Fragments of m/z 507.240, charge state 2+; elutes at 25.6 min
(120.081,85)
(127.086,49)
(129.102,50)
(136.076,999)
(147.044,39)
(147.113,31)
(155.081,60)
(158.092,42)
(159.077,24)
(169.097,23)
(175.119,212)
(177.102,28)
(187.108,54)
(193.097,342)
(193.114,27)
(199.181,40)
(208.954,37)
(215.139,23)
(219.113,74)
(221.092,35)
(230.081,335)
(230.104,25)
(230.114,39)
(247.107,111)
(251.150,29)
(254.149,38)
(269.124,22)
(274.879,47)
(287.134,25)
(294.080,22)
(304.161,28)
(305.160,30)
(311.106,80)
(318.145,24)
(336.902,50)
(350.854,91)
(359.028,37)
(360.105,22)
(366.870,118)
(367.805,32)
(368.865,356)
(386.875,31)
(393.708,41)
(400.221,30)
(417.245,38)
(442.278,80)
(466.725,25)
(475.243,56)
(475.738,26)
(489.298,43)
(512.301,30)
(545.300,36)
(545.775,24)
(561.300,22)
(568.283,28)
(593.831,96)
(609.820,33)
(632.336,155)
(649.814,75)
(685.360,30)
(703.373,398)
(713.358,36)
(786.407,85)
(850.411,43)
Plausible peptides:
  YM(+15.99)ASQLER (high)
Mods: oxidation on M2
Molecular formula: C42H68N12O15S
Monoisotopic mass: 1012.4648 Da
Share of listed intensity explained: 45%
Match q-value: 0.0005
Taxon: Salpingoeca rosetta
Precursor neutral mass: 1012.465 Da
Order not shown by the fragments: none
Fragment annotation:
| m/z | ion |
|---|---|
| 136.076 | imm Y |
| 703.373 | y6 |
| 175.119 | y1 |
| 632.336 | y5 |
| 247.107 | b2-CH4SO |
| 786.407 | y7-CH4SO |
| 311.106 | b2 |
| 475.243 | parent-CH4SO++ |
| 850.411 | y7 |
| 158.092 | y1-NH3 |
| 417.245 | y3 |
| 545.300 | y4 |
| 400.221 | y3-NH3 |
| 685.360 | y6-H2O |
| 304.161 | y2 |
| 287.134 | y2-NH3 |
| 318.145 | b3-CH4SO |

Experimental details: The digesting enzyme was trypsin.